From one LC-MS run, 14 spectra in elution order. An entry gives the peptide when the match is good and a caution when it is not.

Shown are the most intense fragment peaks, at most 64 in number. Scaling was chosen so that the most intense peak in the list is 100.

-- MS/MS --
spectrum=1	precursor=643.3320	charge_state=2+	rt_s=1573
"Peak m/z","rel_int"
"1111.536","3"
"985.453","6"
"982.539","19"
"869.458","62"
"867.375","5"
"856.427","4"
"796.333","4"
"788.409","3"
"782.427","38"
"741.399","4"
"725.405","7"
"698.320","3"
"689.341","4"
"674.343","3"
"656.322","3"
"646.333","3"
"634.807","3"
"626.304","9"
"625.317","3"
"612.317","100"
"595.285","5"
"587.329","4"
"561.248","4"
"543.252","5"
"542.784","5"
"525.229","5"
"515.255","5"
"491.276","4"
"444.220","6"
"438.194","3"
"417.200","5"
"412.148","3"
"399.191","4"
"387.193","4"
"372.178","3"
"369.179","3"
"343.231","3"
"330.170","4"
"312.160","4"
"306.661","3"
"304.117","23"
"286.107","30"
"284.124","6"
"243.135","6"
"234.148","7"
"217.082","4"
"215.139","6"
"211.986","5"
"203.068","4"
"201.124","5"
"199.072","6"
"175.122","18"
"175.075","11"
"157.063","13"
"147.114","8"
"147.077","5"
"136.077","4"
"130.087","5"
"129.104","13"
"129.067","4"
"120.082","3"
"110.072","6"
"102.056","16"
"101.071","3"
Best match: SSELSGLPAGPDR, probability 0.99
Modified residues: none
Theoretical neutral mass: 1284.6310 Da
Share of listed intensity explained: 76%
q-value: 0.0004
Measured neutral mass: 1284.649 Da
Cleavage: one end was not made by the enzyme
Annotated peaks: y6 at 612.317; y9 at 869.458; y8 at 782.427; b3-H2O at 286.107; b3 at 304.117; y10 at 982.539; y1 at 175.122; E immonium at 102.056; b2-H2O at 157.063; b2 at 175.075; y7 at 725.405; y4 at 444.220; int. EL at 243.135; int. EL-CO at 215.139; int. SE-H2O at 199.072; b6-H2O at 543.252; b4 at 417.200; a2 at 147.077; y5 at 515.255; y6-NH3 at 595.285; int. LS at 201.124; int. SEL-H2O at 312.160; y3 at 387.193; b6 at 561.248; int. AG at 129.067; int. SE at 217.082; b4-H2O at 399.191; int. SEL at 330.170; b7-H2O at 656.322; b12 at 1111.536; y6++ at 306.661; parent-NH3++ at 634.807; b7 at 674.343; int. AG-CO at 101.071

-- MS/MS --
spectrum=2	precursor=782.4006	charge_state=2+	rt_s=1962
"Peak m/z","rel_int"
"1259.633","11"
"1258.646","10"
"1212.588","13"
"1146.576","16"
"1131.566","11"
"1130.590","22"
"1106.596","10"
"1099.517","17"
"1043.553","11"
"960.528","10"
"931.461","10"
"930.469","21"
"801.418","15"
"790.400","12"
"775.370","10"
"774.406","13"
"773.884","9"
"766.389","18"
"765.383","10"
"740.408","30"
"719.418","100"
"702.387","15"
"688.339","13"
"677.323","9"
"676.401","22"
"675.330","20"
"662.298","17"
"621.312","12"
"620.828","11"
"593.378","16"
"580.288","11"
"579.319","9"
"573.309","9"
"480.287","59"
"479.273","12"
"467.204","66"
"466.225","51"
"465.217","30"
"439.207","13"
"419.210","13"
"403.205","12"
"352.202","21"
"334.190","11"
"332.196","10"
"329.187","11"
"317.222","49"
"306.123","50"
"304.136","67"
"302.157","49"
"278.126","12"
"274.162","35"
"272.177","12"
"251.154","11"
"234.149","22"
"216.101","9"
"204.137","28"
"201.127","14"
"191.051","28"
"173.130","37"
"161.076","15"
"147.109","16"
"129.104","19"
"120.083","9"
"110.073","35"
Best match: ITHLNNNFMFGQK, probability 0.80
Measured neutral mass: 1562.787 Da
Annotated peaks: H immonium at 110.073; b3 at 352.202; y11++ at 675.330; y1-H2O at 129.104; y9 at 1099.517; y10 at 1212.588; b7-NH3 at 790.400; y4 at 479.273; b3-H2O at 334.190; y3 at 332.196; b5 at 579.319; F immonium at 120.083; parent-NH3++ at 773.884

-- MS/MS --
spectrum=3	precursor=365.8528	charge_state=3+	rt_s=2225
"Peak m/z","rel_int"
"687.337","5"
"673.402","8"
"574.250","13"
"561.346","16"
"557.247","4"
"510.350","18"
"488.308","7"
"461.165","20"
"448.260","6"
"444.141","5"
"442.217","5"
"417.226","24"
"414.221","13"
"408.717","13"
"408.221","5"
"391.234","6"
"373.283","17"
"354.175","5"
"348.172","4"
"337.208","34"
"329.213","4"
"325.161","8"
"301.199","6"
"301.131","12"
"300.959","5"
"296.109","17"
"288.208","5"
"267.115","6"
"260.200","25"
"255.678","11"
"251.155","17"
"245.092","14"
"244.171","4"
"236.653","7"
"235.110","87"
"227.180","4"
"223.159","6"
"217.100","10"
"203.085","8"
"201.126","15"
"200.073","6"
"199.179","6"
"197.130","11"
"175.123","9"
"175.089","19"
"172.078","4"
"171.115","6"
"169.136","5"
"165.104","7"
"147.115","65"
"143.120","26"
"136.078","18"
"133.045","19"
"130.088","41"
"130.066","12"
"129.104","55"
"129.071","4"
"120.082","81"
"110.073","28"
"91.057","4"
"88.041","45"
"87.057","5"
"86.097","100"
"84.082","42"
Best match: DFC[+57.0215]YHLLK, probability 0.99
Modified residues: carbamidomethylation on C3
Theoretical neutral mass: 1094.5219 Da
Share of listed intensity explained: 74%
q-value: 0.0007
Measured neutral mass: 1094.537 Da
Cleavage: one end was not made by the enzyme
Annotated peaks: L/I immonium at 86.097; a2 at 235.110; F immonium at 120.082; y1 at 147.115; y1-H2O at 129.104; a1 at 88.041; K-NH3 immonium at 84.082; y1-NH3 at 130.088; y5++ at 337.208; H immonium at 110.073; y2 at 260.200; y6++ at 417.226; int. C[+57.0215]YH at 461.165; C(cam) immonium at 133.045; Y immonium at 136.078; y4 at 510.350; y3 at 373.283; int. HL at 251.155; b2-H2O at 245.092; int. C[+57.0215]YHL at 574.250; int. YHL at 414.221; y6-NH3++ at 408.717; int. YH at 301.131; y4++ at 255.678; y5 at 673.402; int. HL-CO at 223.159; int. LL at 227.180

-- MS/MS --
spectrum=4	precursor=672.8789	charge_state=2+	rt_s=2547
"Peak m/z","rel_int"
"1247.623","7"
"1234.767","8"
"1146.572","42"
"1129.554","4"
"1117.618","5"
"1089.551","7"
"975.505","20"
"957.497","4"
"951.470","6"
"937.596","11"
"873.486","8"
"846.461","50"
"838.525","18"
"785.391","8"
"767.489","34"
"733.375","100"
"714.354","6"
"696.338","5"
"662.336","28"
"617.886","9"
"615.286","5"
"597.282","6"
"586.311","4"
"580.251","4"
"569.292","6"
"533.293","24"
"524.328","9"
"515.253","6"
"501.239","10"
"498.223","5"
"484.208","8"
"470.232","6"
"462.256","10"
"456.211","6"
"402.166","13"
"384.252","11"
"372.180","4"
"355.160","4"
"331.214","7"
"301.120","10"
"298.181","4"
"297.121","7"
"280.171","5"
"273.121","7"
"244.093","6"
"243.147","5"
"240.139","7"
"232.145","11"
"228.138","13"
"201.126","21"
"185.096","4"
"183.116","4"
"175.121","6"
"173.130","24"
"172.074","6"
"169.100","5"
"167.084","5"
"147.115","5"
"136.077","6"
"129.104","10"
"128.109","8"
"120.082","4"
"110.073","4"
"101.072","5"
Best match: none found
Measured neutral mass: 1343.743 Da

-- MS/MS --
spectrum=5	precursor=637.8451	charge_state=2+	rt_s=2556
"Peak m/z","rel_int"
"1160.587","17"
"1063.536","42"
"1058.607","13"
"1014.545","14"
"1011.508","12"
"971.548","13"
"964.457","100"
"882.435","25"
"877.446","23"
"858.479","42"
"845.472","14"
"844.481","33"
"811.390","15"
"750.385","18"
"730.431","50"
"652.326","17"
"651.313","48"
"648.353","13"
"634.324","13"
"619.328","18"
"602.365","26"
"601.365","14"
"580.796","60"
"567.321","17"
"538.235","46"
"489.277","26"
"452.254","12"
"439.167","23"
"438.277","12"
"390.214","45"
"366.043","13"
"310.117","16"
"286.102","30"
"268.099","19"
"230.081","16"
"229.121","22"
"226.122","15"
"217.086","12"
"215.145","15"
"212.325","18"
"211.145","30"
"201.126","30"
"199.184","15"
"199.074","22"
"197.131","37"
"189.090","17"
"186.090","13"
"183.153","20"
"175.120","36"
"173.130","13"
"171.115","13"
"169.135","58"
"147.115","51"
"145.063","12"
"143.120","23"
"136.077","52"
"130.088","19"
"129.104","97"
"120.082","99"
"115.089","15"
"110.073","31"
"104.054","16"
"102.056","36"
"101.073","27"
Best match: DTSLQQLVSQR, probability 0.99
Modified residues: none
Theoretical neutral mass: 1273.6626 Da
Share of listed intensity explained: 20%
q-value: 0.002
Measured neutral mass: 1273.676 Da
Cleavage: one end was not made by the enzyme
Annotated peaks: y6 at 730.431; y3 at 390.214; y7 at 858.479; y1 at 175.120; b3-H2O at 286.102; Q immonium at 101.073; y4 at 489.277; y5 at 602.365; b2-H2O at 199.074; a2 at 189.090; y9 at 1058.607; y8 at 971.548; b2 at 217.086

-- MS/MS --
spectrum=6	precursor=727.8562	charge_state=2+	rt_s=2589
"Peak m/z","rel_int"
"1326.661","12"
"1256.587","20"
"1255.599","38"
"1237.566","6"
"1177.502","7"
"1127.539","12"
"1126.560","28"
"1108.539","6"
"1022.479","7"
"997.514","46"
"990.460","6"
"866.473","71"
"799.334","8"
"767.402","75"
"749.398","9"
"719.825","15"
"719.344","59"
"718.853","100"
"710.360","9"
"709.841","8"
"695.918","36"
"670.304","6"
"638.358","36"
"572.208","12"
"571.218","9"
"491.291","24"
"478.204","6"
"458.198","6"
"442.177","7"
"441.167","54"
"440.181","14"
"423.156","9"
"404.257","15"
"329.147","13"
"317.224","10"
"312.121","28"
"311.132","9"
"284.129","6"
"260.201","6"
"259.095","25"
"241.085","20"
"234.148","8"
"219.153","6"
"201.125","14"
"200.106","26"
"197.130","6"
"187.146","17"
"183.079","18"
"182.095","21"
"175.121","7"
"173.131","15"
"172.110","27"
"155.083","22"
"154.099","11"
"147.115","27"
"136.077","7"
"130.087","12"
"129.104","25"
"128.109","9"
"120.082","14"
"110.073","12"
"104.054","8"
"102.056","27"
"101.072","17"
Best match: QAEEMVEFSSGLK, probability 0.99
Modified residues: none
Theoretical neutral mass: 1453.6759 Da
Share of listed intensity explained: 75%
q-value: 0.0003
Measured neutral mass: 1453.698 Da
Cleavage: one end was not made by the enzyme
Annotated peaks: parent-H2O++ at 718.853; y7 at 767.402; y8 at 866.473; parent-NH3++ at 719.344; b4-NH3 at 441.167; y9 at 997.514; y11 at 1255.599; y6 at 638.358; y10 at 1126.560; b3-NH3 at 312.121; a2 at 172.110; E immonium at 102.056; y1 at 147.115; b2 at 200.106; y1-H2O at 129.104; int. EE at 259.095; y5 at 491.291; b2-H2O at 182.095; int. EE-H2O at 241.085; b2-NH3 at 183.079; a1 at 101.072; y4 at 404.257; b4-H2O at 440.181; F immonium at 120.082; b3 at 329.147; b5-NH3 at 572.208; y1-NH3 at 130.087; y3 at 317.224; y7-H2O at 749.398; b7-H2O at 799.334; M immonium at 104.054; b11-H2O at 1177.502; y2 at 260.201; y10-H2O at 1108.539; b4 at 458.198

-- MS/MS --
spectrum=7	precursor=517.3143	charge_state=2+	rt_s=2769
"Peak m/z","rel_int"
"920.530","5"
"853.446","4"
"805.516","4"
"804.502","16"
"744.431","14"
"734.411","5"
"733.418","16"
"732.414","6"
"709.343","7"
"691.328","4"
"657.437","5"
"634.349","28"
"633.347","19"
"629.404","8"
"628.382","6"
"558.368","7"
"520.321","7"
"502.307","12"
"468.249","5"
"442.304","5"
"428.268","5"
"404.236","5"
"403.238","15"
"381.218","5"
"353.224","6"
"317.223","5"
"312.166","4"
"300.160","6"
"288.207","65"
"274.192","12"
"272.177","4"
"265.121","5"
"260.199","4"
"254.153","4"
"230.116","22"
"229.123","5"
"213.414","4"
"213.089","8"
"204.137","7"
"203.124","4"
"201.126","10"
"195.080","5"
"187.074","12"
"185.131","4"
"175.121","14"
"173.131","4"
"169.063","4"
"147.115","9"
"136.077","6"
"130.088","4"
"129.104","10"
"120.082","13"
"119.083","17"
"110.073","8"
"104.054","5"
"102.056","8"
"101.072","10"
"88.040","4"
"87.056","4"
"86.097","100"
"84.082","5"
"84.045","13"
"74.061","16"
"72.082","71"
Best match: TQFVGAIIGK, probability 0.85
Modified residues: none
Theoretical neutral mass: 1032.5968 Da
Share of listed intensity explained: 44%
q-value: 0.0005
Measured neutral mass: 1032.614 Da
Cleavage: one end was not made by the enzyme
Annotated peaks: L/I immonium at 86.097; V immonium at 72.082; b2 at 230.116; a1 at 74.061; y8 at 804.502; F immonium at 120.082; Q-NH3 immonium at 84.045; y1-H2O at 129.104; Q immonium at 101.072; y1 at 147.115; b2-NH3 at 213.089; y2 at 204.137; y6 at 558.368; y7 at 657.437; y3 at 317.223; K-NH3 immonium at 84.082; y1-NH3 at 130.088

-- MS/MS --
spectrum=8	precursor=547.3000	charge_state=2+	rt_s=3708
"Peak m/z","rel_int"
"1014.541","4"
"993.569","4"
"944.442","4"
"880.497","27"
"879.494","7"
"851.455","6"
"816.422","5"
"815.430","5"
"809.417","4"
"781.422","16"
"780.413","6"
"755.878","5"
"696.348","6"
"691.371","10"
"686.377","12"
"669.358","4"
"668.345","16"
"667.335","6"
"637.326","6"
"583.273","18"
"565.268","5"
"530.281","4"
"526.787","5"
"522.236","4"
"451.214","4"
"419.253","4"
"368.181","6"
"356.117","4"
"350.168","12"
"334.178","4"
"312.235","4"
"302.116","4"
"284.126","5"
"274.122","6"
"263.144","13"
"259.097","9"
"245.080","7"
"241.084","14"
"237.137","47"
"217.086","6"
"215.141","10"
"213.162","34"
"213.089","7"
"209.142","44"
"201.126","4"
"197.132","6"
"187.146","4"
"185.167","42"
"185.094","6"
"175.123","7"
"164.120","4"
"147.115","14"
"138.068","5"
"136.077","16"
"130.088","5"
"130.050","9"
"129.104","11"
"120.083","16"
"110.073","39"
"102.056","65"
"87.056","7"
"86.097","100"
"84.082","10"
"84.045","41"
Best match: unidentified
Measured neutral mass: 1092.585 Da

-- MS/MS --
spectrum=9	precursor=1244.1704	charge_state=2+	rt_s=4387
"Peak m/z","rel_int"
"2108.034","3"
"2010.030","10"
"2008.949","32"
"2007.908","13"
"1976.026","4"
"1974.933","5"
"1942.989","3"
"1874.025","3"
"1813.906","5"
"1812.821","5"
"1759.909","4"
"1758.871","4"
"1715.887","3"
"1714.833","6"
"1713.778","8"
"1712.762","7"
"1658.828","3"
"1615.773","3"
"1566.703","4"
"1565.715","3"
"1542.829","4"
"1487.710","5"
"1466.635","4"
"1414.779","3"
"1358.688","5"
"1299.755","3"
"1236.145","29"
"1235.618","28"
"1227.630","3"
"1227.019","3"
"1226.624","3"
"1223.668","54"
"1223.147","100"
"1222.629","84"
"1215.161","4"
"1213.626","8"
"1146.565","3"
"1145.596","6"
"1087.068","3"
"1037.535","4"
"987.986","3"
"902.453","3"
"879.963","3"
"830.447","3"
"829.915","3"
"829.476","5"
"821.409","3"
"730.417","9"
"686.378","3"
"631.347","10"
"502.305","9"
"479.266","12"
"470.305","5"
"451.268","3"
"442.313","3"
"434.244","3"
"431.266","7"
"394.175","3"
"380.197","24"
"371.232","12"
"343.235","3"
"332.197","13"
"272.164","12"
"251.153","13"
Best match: WFVLRQGQIMYYKSPSDVIR picked at isotope +1, probability 0.40
Measured neutral mass: 2486.326 Da (M+1 peak)
Annotated peaks: y4 at 502.305; y11 at 1358.688; y10 at 1227.630; y6 at 686.378

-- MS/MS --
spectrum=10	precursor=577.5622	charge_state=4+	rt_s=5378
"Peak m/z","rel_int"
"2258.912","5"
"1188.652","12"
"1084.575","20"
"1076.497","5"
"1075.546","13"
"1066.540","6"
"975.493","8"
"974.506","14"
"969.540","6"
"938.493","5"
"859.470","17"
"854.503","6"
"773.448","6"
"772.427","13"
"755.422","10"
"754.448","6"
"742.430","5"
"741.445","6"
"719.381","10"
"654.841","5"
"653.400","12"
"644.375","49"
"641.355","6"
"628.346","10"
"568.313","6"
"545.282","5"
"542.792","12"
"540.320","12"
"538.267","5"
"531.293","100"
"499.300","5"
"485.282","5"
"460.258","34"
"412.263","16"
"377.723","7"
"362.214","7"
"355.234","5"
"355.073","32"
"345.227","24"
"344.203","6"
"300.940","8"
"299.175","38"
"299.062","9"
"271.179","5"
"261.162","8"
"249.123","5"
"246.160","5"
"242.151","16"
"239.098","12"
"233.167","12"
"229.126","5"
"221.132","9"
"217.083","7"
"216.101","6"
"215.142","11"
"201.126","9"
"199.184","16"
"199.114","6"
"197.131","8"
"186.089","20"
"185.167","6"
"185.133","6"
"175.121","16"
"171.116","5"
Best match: NALLQLTDSQIADVARFC[+57.0215]NR picked at isotope +2, probability 0.75
Measured neutral mass: 2306.220 Da (M+2 peak)
Annotated peaks: b3 at 299.175; b10 at 1084.575; b2 at 186.089; y1 at 175.121; b4 at 412.263; b5 at 540.320; b6 at 653.400; b7 at 754.448; b9-H2O at 938.493; a3 at 271.179

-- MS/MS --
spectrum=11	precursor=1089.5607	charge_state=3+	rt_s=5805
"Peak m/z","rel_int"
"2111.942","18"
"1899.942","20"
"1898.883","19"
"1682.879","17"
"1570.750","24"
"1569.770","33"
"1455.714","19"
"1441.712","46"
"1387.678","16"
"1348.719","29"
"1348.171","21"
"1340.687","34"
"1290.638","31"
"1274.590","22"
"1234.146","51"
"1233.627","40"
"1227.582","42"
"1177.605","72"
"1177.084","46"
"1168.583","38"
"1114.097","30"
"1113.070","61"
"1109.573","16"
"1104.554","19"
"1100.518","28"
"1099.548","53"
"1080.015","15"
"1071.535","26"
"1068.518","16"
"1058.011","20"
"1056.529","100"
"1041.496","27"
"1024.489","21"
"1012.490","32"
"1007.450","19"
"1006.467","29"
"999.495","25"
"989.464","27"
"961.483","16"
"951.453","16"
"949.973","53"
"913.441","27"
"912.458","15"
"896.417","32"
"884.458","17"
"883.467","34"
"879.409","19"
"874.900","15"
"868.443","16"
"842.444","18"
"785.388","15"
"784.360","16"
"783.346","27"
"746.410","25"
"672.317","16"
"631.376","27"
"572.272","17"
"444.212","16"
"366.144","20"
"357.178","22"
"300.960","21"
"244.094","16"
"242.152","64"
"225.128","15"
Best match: LQDSQNNLQ[+0.9840]INVSELQTLQSEHDTLLER, probability 0.55; alternatively LQDSQNNLQIN[+0.9840]VSELQTLQSEHDTLLER, probability 0.40
Measured neutral mass: 3265.660 Da
Annotated peaks under the best match: y18++ at 1056.529; y20++ at 1177.605; b2 at 242.152; y19++ at 1113.070; y16++ at 949.973; y9 at 1099.548; y21++ at 1234.146; y12 at 1441.712; y10 at 1227.582; y20-H2O++ at 1168.583; y7 at 883.467; y11 at 1340.687; y13 at 1569.770; b8-NH3 at 896.417; y8 at 1012.490; y5 at 631.376; b8 at 913.441; y17++ at 999.495; y6 at 746.410; b3 at 357.178; y23++ at 1348.171; b9-H2O at 1024.489; y19-NH3++ at 1104.554; b13 at 1455.714; y14 at 1682.879; b5 at 572.272; b4 at 444.212; int. QD at 244.094; y13++ at 785.388

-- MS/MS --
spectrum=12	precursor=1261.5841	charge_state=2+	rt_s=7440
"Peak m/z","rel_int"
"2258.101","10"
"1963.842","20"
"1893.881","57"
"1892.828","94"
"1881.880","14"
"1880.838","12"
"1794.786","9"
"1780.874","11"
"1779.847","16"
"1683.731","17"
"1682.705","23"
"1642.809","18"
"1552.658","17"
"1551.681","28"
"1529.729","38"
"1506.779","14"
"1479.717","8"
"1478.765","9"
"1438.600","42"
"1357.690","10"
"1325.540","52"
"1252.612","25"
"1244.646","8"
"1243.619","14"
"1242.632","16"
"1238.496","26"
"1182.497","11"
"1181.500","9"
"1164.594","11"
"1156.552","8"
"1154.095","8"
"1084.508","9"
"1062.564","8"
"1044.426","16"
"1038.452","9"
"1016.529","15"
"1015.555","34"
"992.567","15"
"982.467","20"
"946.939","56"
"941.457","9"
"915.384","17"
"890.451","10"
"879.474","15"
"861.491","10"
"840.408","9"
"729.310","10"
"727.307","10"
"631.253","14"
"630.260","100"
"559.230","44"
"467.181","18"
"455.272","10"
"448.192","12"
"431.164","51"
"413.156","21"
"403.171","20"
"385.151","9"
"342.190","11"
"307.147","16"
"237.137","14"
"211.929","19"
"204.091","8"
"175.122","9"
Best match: C[+39.9949]SSLQAPIMLLSGHEGEVYC[+57.0215]C[+57.0215]K, probability 0.70
Measured neutral mass: 2521.154 Da
Annotated peaks: b6 at 630.260; b18++ at 946.939; y11 at 1325.540; b4 at 431.164; b5 at 559.230; y12 at 1438.600; y13 at 1551.681; y10 at 1238.496; y14 at 1682.705; b4-H2O at 413.156; a4 at 403.171; y17++ at 982.467; y3 at 467.181; y7 at 915.384; y8 at 1044.426; y2 at 307.147; y9 M+1 at 1182.497; y5 at 729.310; int. PIML at 455.272; b7 at 727.307; y9 at 1181.500; b10 at 1084.508; b8 at 840.408

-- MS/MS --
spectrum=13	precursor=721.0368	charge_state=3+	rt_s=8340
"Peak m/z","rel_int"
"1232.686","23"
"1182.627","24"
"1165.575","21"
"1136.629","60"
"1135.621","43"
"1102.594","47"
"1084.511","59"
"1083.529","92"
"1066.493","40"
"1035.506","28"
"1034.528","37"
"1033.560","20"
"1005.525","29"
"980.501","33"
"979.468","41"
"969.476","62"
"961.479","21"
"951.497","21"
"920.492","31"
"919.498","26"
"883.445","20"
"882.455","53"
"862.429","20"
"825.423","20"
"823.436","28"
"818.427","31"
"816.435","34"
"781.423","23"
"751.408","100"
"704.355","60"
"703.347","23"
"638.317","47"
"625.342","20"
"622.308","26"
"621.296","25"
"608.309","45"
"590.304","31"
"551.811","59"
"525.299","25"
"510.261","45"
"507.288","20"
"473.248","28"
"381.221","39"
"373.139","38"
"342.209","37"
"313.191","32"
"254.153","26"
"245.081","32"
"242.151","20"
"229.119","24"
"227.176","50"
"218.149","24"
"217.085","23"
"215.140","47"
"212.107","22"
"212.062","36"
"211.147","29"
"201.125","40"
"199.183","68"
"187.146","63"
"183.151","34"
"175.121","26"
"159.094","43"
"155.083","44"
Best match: GPVTGIFSGYVNSMLQEYAK, probability 0.99
Modified residues: none
Theoretical neutral mass: 2160.0561 Da
Share of listed intensity explained: 31%
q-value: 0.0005
Measured neutral mass: 2160.089 Da
Cleavage: one end was not made by the enzyme
Annotated peaks: y6 at 751.408; y9 at 1083.529; y8 at 969.476; y7 at 882.455; y5 at 638.317; y4 at 510.261; b2 at 155.083; y9-NH3 at 1066.493; y2-NH3 at 201.125; y3 at 381.221; b9 at 816.435; b3 at 254.153; y5-NH3 at 621.296; y2 at 218.149; b10-H2O at 961.479; y10-NH3 at 1165.575

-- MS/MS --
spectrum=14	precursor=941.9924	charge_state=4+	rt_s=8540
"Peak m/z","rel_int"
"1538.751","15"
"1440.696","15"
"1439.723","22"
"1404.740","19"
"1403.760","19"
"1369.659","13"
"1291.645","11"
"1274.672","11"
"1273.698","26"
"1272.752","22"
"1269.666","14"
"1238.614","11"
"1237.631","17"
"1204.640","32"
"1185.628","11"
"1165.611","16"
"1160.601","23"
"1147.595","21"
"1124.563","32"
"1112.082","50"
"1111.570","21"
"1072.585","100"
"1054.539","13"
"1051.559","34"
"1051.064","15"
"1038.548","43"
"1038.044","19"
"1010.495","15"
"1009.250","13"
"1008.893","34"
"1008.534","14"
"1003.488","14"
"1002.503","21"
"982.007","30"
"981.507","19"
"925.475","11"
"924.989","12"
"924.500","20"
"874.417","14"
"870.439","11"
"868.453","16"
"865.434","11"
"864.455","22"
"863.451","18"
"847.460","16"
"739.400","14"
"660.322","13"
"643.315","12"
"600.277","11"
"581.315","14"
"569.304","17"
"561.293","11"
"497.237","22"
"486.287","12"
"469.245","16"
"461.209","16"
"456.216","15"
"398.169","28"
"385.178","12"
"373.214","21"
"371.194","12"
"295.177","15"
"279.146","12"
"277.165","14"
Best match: IIPDSVSIQYNEQGLPTGEAIVAMINYNEAMAAIK picked at isotope +1, probability 0.40; alternatively IIPDSVSIQYNEQGLPTGEAIVAMIN[+0.9840]YNEAMAAIK, probability 0.15
Measured neutral mass: 3763.940 Da (M+1 peak)
Annotated peaks under the best match: y10 at 1124.563; y13 at 1439.723; y9-NH3++ at 497.237; y11 at 1237.631; y9 at 1010.495; y14 at 1538.751

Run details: organism=Homo sapiens. Recorded for this sample: strain: HK-2; material: cells; treatment: sodium oxalate. Proteins were proteolysed with trypsin. Fragmentation by HCD; spectra measured on Q Exactive.